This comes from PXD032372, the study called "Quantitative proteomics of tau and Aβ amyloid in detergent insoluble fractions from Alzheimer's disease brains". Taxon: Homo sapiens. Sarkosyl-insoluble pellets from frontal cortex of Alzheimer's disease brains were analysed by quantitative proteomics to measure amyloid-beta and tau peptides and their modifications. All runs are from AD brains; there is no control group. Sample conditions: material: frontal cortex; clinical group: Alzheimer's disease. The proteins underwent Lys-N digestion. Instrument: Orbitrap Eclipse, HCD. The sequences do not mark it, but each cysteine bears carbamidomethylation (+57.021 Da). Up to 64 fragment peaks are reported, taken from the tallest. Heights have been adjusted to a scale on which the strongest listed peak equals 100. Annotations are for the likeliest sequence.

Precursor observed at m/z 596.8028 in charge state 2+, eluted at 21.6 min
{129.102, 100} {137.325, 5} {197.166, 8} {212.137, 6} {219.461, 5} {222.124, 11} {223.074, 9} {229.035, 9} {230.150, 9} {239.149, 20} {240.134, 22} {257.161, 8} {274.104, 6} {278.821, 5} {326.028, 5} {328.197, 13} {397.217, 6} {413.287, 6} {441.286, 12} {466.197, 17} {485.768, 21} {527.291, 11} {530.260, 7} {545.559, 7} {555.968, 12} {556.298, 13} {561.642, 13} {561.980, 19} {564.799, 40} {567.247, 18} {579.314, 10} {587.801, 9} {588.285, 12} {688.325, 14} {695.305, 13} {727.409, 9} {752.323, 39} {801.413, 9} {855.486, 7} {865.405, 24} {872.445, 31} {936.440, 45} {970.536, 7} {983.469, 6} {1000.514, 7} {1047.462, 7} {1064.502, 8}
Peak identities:
223.07: y2
466.20: y4
567.25: y5
695.31: y7
752.32: y8
865.41: y9
936.44: y10
1064.50: y11
257.16: b2
328.20: b3
441.29: b4
727.41: b8
970.54: b10
485.77: b10^2
274.10: y3-CH4SO
688.33: y8-CH4SO
801.41: y9-CH4SO
872.45: y10-CH4SO
1047.46: y11-NH3
239.15: b2-H2O
240.13: b2-NH3
413.29: a4
564.80: parent-CH4SO^2
587.80: parent-H2O^2
588.29: parent-NH3^2
212.14: int. TK-H2O
230.15: int. TK
Best match: KQALGGATKDM[Oxidation]G (confidence 99%)
Theoretical neutral mass: 1191.5918 Da; Precursor mass error: -0.6 ppm; Bonds covered: 8 of 11; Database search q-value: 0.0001; Observed mass: 1191.591 Da